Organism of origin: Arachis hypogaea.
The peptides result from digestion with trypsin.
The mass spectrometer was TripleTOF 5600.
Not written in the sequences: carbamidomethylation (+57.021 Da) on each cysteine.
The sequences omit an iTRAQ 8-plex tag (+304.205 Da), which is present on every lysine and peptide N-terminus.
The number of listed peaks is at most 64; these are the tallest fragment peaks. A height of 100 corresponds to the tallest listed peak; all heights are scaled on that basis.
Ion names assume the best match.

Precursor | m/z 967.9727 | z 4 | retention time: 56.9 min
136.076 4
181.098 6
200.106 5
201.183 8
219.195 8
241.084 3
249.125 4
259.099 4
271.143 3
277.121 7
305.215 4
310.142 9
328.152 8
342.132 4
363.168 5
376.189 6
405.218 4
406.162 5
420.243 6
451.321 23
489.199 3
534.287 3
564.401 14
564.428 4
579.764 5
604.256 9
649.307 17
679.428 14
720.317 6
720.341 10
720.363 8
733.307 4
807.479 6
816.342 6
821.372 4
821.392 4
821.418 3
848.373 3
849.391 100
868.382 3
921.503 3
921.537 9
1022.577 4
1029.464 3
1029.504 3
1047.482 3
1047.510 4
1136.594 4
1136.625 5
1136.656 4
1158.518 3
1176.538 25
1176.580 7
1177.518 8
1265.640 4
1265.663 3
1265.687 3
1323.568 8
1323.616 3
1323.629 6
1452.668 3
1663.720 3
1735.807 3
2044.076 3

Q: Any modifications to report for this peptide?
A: Modifications to report: none.

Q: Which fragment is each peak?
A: 136.076 is Imm-Y, 249.125 is internal EF-CO, 271.143 is internal AAQ, 277.121 is internal EF, 305.215 is intact tag, 310.142 is internal EPT-H2O, 328.152 is internal EPT, 363.168 is internal AQY, 376.189 is internal LFD, 406.162 is internal EFE, 420.243 is b1, 451.321 is y1, 534.287 is b2, 564.401 is y2, 649.307 is b3, 679.428 is y3, 720.341 is b4, 733.307 is internal PTEFEE, 807.479 is y4, 821.392 is a5, 849.391 is b5, 921.537 is y5, 1022.577 is y6, 1029.464 is b7-H2O, 1047.482 is b7, 1136.625 is y7, 1158.518 is b8-H2O, 1176.538 is b8, 1265.663 is y8, 1323.616 is b9, 1452.668 is b10

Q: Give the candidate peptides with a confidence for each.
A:
1. DNDAEPTEFEETAAQYLFDLENTNQDLK (confident)